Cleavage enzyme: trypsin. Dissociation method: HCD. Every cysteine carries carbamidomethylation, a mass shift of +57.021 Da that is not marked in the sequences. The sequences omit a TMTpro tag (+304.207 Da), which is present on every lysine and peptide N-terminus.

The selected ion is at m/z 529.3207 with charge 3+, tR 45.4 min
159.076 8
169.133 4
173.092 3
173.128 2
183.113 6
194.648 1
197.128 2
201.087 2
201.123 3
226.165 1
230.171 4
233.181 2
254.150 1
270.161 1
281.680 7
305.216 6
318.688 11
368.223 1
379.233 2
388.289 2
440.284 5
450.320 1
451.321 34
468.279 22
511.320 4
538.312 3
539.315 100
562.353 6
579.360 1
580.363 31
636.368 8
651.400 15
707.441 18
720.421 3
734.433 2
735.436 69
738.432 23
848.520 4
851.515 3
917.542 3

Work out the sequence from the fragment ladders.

The precursor has m/z 529.3207 and charge 3+, which gives a neutral mass of 1584.940 Da.

From a start of water plus a proton (19.018), the y ions read from the C-terminal end:
y1 451.321: +432.303 = K(+304.21)
y2 580.363: +129.042 = E
y3 651.400: +71.037 = A
y4 738.432: +87.032 = S
y5 851.515: +113.083 = L/I
From the final y ion to the full peptide (MH+): 734.43 = a gap, left open

Beginning at a proton (1.007), read the b ions from the N-terminus:
b1 468.279: +467.272 = Y with the terminal +304.21
b2 539.315: +71.036 = A
b3 636.368: +97.053 = P
b4 735.436: +99.068 = V
b5 848.520: +113.084 = L/I

The match is YAPVISAEK (calculated mass 1584.937 Da). The ladders do not distinguish L from I.

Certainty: 99%
Explained peaks: [(451.321, "y1"), (226.165, "y1^2+"), (580.363, "y2"), (651.400, "y3"), (738.432, "y4"), (851.515, "y5"), (468.279, "b1"), (539.315, "b2"), (636.368, "b3"), (735.436, "b4"), (848.520, "b5"), (562.353, "y2-H2O"), (281.680, "y2-H2O^2+"), (720.421, "y4-H2O"), (917.542, "b6-H2O"), (440.284, "a1"), (511.320, "a2"), (707.441, "a4"), (159.076, "internal-SA"), (169.133, "internal-PV-CO"), (173.092, "internal-AE-CO"), (173.128, "internal-IS-CO"), (183.113, "internal-IS-H2O"), (197.128, "internal-PV"), (201.087, "internal-AE"), (201.123, "internal-IS"), (305.216, "intact tag")]